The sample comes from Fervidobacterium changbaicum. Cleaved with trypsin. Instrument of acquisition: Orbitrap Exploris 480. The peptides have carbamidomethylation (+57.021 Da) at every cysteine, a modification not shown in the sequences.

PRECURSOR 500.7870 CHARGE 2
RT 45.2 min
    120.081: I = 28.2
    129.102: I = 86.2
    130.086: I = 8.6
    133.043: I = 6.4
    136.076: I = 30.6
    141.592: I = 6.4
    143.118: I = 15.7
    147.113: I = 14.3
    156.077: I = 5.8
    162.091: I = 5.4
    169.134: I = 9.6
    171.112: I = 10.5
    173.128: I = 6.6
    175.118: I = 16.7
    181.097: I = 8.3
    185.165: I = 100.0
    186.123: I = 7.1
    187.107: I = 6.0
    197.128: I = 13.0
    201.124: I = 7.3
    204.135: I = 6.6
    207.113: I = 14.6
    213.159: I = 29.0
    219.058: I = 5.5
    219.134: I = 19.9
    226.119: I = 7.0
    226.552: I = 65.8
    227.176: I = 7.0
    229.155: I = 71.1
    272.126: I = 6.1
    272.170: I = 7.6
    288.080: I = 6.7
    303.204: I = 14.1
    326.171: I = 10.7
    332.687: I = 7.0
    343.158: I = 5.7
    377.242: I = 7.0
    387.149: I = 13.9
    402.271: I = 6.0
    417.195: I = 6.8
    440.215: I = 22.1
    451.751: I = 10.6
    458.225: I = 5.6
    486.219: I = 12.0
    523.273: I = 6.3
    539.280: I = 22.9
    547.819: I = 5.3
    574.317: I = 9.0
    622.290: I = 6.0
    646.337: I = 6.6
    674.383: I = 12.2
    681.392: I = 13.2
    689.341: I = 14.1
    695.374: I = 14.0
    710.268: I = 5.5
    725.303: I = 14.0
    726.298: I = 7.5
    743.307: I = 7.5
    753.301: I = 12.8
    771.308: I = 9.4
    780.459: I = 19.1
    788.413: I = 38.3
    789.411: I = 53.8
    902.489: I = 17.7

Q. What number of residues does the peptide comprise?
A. Its length is 10 residues.

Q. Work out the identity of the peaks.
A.
- 185.165: a2+
- 129.102: y1-H2O+
- 788.413: y8+
- 213.159: b2+
- 147.113: y1+
- 689.341: y7+
- 303.204: y3+
- 387.149: int VDGD
- 574.317: y6+
- 130.086: y1-NH3+
- 186.123: y2-H2O+
- 288.080: int DGD
- 204.135: y2+
- 272.126: int VDG
- 187.107: y2-NH3+
- 402.271: y4+

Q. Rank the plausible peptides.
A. LVVDGDVVGK, 0.99

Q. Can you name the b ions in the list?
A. b2.

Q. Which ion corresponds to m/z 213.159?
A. At m/z 213.159: b2+, corresponding to the first 2 residues (LV), charge 1+.